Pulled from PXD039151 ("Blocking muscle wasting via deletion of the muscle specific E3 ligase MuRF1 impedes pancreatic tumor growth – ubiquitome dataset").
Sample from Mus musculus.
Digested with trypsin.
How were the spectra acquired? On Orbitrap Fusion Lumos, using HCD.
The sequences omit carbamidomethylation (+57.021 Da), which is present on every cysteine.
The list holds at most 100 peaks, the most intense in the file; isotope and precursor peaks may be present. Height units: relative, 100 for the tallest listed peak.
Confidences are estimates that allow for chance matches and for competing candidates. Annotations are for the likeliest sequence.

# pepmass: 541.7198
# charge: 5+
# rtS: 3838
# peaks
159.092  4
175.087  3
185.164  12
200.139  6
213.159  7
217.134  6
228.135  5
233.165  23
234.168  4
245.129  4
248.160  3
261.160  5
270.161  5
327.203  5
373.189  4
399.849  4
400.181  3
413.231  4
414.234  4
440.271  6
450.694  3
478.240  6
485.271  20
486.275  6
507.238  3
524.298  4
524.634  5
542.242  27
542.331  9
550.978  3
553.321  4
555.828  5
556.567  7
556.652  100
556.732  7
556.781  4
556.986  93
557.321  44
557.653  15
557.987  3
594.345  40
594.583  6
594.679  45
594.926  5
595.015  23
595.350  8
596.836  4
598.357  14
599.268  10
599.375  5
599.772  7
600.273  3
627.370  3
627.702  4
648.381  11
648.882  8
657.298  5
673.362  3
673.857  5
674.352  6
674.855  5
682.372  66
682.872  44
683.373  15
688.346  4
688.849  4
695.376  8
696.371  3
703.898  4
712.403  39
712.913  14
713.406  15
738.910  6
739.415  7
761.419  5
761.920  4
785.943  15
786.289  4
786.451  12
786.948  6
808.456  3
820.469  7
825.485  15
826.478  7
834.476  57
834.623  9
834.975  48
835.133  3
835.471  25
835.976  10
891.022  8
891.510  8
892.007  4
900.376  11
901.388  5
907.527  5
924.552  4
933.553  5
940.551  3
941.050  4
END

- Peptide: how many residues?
  24 residues.

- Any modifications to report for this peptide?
  No, none.

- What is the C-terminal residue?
  Lysine (K)

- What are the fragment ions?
  - 248.160: y2 +TK
- 555.828: y9^2+
- 648.381: y11^2+ +GK
- 785.943: y13^2+ +FQ
- 524.298: y13^3+
- 834.476: y14^2+ +P
- 556.652: y14^3+
- 891.022: y15^2+ +I
- 594.345: y15^3+
- 940.551: y16^2+ +V
- 627.370: y16^3+
- 826.478: y22^3+
- 485.271: b5
- 598.357: b6 +L
- 712.403: b7 +N
- 825.485: b8 +L
- 924.552: b9 +V
- 703.898: y12-NH3^2+
- 695.376: b7-NH3
- 808.456: b8-NH3
- 907.527: b9-NH3
- 185.164: int(LV-CO)
- 200.139: int(LN-CO)
- 213.159: int(LV)
- 217.134: int(PF-CO)
- 228.135: int(LN)
- 245.129: int(PF)
- 327.203: int(NLV)
- 373.189: int(PFQ)
- 486.275: int(IPFQ)
- 159.092: Imm-W
- 524.634: y13^3+ M+1
- 556.986: y14^3+ M+1
- 557.321: y14^3+ M+2
- 557.653: y14^3+ M+3
- 594.679: y15^3+ M+1
- 595.015: y15^3+ M+2
- 595.350: y15^3+ M+3
- 627.702: y16^3+ M+1
- 648.882: y11^2+ M+1
- 713.406: b7 M+1
- 786.451: y13^2+ M+1
- 786.948: y13^2+ M+2
- 834.975: y14^2+ M+1
- 835.471: y14^2+ M+2
- 835.976: y14^2+ M+3
- 941.050: y16^2+ M+1

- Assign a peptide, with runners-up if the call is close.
  KVGEALNLVIPFQGKPRPQVVWTK
Confidence in the match: 0.99

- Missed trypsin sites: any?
  The sequence shows 1: after K1.

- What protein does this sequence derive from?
  Myosin-binding protein C, fast-type (Mybpc2, Q5XKE0), residues 848 to 871.